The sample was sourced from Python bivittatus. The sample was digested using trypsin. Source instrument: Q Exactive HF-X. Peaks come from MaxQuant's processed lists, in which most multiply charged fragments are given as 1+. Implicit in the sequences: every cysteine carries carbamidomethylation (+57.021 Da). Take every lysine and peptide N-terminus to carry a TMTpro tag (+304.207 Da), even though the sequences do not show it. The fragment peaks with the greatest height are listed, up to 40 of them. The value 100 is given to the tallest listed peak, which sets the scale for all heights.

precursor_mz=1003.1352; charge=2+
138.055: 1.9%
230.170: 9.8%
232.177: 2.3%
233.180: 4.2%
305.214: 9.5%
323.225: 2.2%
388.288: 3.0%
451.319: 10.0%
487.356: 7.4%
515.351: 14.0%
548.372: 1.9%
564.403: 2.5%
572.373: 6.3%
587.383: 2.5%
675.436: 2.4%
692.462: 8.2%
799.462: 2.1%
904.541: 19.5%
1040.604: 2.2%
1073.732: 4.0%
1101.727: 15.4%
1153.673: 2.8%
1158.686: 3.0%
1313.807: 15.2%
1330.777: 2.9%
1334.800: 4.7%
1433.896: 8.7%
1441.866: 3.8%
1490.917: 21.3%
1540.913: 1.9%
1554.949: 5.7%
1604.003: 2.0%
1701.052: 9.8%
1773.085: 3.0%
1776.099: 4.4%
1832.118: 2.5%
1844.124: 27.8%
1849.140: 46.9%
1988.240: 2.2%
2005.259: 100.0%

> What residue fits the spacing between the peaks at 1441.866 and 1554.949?
The match is leucine or isoleucine (L/I): gap 113.083, residue mass 113.084.

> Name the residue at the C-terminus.
Lysine, symbol K.

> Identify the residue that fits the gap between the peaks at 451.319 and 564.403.
With a residue mass of 113.084, leucine or isoleucine (L/I) matches the gap of 113.084.

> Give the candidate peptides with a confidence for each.
PIGPKPDQLK
Est. probability: 99%

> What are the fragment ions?
2005.259 = precursor | 1490.917 = y8 | 904.541 = y5 | 1101.727 = b5 | 1313.807 = b7 | 515.351 = b2 | 451.319 = y1 | 305.214 = cleaved tag | 1433.896 = y7 | 692.462 = y3 | 487.356 = a2 | 572.373 = b3 | 1554.949 = b9 | 1073.732 = a5 | 1441.866 = b8 | 587.383 = int GPK | 564.403 = y2 | 675.436 = y3-NH3 | 1604.003 = y9